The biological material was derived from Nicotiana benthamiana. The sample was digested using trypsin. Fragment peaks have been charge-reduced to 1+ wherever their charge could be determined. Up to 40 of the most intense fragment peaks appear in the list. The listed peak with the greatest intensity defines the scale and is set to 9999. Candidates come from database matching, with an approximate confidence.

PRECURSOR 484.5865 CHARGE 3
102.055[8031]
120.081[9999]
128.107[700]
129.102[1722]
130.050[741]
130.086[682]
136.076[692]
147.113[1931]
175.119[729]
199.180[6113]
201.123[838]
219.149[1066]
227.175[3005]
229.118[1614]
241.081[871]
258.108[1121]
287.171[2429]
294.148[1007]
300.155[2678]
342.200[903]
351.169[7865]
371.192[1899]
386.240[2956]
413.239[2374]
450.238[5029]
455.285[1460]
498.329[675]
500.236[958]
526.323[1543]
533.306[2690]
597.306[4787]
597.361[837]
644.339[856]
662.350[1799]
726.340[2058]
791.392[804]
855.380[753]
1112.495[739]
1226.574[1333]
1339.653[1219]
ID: LILDAAEEFVGM[Oxidation]K, 99%
PTMs: oxidation on M12 | Calculated mass: 1450.7378 Da | Error: -0.1 ppm | Backbone bonds with an ion: 10 of 12 | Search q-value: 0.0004
Labelled peaks: 120.081 = Imm-F, 102.055 = Imm-E, 351.169 = y3, 199.180 = a2, 450.238 = y4, 597.306 = y5, 227.175 = b2, 386.240 = y4-64, 533.306 = y5-64, 300.155 = internal-LDA, 287.171 = y3-64, 413.239 = internal-ILDA, 147.113 = y1, 371.192 = internal-LDAA, 662.350 = y6-64, 129.102 = y1-18, 229.118 = internal-LD, 526.323 = b5, 455.285 = b4, 258.108 = internal-DAA, 294.148 = y2, 342.200 = internal-ILD, 201.123 = internal-LD-28, 597.361 = b6, 791.392 = y7-64, 1112.495 = y10, 130.086 = y1-17, 498.329 = a5